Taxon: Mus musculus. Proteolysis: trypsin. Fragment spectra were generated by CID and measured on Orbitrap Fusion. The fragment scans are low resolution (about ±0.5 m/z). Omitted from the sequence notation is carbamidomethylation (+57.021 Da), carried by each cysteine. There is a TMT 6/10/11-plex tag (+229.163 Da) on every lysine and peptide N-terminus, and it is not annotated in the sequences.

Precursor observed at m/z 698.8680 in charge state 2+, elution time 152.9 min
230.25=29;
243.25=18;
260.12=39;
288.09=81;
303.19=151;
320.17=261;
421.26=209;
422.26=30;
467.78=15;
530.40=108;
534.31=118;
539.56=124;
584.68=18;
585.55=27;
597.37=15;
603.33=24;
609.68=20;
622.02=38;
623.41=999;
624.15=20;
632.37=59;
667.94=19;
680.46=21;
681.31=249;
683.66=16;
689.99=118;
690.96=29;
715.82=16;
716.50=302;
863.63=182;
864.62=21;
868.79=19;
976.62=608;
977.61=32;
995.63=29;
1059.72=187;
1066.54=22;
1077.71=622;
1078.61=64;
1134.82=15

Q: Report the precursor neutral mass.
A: The value is 1395.721 Da, the product of (m/z − 1.00728) and 2.

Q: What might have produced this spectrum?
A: TANSIFLTWD (very high, 99%)

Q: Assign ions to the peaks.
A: 1077.71 b8 | 976.62 b7 | 716.50 b5 | 320.17 y2 | 681.31 y5 | 421.26 y3 | 1059.72 b8-H2O | 863.63 b6 | 303.19 y2-NH3 or a1 | 689.99 precursor-H2O(2+) | 534.31 y4 | 1078.61 b8+i | 422.26 y3+i | 995.63 y8 | 585.55 b4-H2O | 603.33 b4 | 1066.54 y9 | 864.62 b6+i